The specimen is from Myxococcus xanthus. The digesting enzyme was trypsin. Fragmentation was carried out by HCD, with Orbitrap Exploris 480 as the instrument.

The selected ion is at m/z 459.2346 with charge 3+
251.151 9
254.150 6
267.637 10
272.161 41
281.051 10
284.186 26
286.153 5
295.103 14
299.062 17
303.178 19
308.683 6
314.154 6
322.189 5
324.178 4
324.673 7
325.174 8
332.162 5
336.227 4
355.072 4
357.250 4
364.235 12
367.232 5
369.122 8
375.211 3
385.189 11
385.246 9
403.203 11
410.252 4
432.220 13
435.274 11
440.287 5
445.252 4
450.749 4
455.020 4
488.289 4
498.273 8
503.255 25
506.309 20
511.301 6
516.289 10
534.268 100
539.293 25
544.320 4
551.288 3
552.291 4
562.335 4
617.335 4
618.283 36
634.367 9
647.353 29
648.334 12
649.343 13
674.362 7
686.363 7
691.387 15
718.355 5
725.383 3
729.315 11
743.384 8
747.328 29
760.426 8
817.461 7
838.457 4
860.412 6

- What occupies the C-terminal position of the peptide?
  The residue is arginine (R).

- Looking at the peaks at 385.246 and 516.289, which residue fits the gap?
  Difference 131.043, in line with methionine (M) (residue mass 131.040).

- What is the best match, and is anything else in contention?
  IALSMIEDAEQR (very strong, 99%)

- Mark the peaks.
  * 286.153 = y2-NH3
* 303.178 = y2
* 314.154 = int LSM-H2O
* 332.162 = int LSM
* 357.250 = a4
* 367.232 = b4-H2O
* 385.246 = b4
* 403.203 = int ALSM
* 432.220 = y3
* 445.252 = int LSMI
* 488.289 = a5
* 498.273 = b5-H2O
* 503.255 = y4
* 516.289 = b5
* 618.283 = y5
* 729.315 = y6-H2O
* 747.328 = y6
* 860.412 = y7
Probable second peptide in the scan: TGLLPFDR (2+), giving b3 272.161, y4 534.268, y5 647.353, y7 817.461